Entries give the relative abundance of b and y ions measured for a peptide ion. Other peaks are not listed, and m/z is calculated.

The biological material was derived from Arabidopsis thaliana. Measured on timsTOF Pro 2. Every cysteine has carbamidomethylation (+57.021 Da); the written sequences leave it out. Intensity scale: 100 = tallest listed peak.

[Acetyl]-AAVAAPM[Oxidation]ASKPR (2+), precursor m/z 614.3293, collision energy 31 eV
284.160 <100> <b_3>
873.461 <77> <y_8>
802.424 <58> <y_7>
426.235 <55> <b_5>
487.299 <53> <y_4>
705.371 <38> <y_6>
558.336 <37> <y_5>
355.198 <35> <b_4>
944.498 <31> <y_9>
1043.567 <6> <y_10>

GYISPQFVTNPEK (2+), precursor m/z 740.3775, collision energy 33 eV
1059.547 <100> <y_9>
687.367 <61> <y_6>
421.208 <59> <b_4>
334.176 <56> <b_3>
221.092 <43> <b_2>
793.388 <41> <b_7>
834.436 <39> <y_7>
1146.579 <31> <y_10>
892.456 <29> <b_8>
1259.663 <13> <y_11>

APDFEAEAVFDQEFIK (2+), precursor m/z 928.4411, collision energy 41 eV
926.462 <100> <y_7>
760.315 <87> <b_7>
831.352 <64> <b_8>
930.420 <63> <b_9>
1296.647 <59> <y_11>
284.124 <57> <b_3>
560.235 <49> <b_5>
1025.530 <46> <y_8>
431.193 <44> <b_4>
1077.489 <42> <b_10>
1225.610 <34> <y_10>
1096.567 <33> <y_9>
779.393 <29> <y_6>
664.366 <21> <y_5>
1192.516 <20> <b_11>
536.308 <17> <y_4>